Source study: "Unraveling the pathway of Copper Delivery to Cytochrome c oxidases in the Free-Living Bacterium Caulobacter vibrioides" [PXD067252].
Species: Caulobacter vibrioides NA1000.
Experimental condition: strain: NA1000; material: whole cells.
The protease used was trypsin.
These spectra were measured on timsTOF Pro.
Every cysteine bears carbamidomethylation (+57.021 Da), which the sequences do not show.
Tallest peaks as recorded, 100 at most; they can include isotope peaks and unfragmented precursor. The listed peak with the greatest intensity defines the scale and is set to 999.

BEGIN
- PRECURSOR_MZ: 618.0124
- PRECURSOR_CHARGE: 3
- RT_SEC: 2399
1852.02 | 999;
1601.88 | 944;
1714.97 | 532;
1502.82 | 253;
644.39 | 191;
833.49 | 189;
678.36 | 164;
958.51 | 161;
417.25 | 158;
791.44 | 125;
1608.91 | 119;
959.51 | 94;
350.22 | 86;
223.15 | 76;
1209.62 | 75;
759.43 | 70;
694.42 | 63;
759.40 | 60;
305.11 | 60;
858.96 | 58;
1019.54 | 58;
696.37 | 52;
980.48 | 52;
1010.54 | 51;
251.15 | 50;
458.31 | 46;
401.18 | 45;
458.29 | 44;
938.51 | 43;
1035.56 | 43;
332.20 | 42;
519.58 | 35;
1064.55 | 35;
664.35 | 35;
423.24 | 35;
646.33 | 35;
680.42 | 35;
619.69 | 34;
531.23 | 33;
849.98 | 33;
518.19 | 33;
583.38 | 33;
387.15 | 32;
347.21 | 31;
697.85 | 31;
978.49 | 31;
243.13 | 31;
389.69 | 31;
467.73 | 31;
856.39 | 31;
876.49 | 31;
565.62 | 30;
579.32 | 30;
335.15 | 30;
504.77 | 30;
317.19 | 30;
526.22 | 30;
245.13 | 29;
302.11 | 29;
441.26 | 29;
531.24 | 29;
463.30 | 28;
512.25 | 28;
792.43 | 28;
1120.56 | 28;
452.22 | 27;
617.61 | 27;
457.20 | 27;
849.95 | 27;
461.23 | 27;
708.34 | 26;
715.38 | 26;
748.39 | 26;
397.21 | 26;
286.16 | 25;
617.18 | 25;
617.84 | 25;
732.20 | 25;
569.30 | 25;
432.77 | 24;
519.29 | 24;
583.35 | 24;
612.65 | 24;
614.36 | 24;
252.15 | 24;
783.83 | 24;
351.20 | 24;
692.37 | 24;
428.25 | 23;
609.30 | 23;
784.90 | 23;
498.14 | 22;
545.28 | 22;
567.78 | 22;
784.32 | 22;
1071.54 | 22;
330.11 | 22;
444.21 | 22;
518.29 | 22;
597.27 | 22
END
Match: HIVLVRDPYDWVLAR
Confidence: almost certain
Modified residues: none | Monoisotopic mass: 1851.0155 Da | Share of listed intensity explained: 56% | Backbone bonds with an ion: 9 of 14 | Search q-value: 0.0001 | Protein match: Sulfotransferase family protein (CCNA_01156, A0A0H3C5R1) | Protein positions: 99-113
Fragment ions: 1852.02 -> p, 1601.88 -> y(13), 1714.97 -> y(14), 1502.82 -> y(12), 644.39 -> y(5), 833.49 -> b(7), 417.25 -> b(7)++, 350.22 -> b(3), 223.15 -> a(2), 759.43 -> y(6), 1019.54 -> y(8), 251.15 -> b(2), 458.31 -> y(4), 401.18 -> int(DWV), 332.20 -> b(3)-H2O, 463.30 -> b(4), 792.43 -> y(13)-H2O++, 286.16 -> int(WV), 567.78 -> y(9)++